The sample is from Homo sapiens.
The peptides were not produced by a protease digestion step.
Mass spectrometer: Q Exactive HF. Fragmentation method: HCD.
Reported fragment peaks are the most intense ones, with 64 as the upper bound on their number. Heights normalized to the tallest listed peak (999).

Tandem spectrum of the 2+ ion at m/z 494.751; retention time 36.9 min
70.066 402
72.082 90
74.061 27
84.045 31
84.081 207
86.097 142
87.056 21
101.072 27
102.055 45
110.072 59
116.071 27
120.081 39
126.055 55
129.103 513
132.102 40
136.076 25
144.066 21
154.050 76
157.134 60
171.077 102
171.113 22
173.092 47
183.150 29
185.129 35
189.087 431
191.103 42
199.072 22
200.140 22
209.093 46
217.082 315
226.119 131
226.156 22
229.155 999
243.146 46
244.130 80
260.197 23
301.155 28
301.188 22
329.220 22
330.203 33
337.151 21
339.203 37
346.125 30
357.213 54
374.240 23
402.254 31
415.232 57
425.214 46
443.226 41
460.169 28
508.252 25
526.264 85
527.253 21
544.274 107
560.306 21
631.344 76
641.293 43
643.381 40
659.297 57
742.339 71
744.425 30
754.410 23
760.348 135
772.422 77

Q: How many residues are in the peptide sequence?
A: A total of 9 residues.

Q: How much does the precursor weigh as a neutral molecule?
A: Neutral mass = 2 × (m/z − 1.00728) = 987.487 Da.

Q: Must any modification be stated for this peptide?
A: None to report.

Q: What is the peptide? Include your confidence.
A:
  SEENKATPL	0.99

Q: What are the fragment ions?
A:
- y1, 132.10
- y2, 229.16
- y3, 330.20
- y6, 643.38
- y7, 772.42
- b2, 217.08
- b3, 346.13
- b4, 460.17
- b6, 659.30
- b7, 760.35
- y7-H2O, 754.41
- b2-H2O, 199.07
- b6-H2O, 641.29
- b7-H2O, 742.34
- a2, 189.09
- internal-AT, 173.09
- internal-KA, 200.14
- internal-NK, 243.15
- internal-KAT, 301.19
- internal-NKAT, 415.23
- internal-ENKA, 443.23
- immonium P, 70.07
- immonium T, 74.06
- immonium E-H2O, 84.05
- immonium K-NH3, 84.08
- immonium L/I, 86.10
- immonium N, 87.06
- immonium E, 102.06

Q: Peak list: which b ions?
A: b2, b3, b4, b6 and b7.

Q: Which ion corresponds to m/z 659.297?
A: mz=659.297; ion=b6; description=the first 6 residues (SEENKA), charge 1+